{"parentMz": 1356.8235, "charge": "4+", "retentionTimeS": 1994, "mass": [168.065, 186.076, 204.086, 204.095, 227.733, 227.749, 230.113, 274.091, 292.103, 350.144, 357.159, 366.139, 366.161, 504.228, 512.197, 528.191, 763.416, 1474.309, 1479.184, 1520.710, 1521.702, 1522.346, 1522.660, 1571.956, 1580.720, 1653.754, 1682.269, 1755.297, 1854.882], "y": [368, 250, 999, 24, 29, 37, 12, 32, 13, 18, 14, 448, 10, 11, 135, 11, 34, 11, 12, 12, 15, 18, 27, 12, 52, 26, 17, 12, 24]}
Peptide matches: no confident match

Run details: For digestion, trypsin was used. Fragmentation: HCD.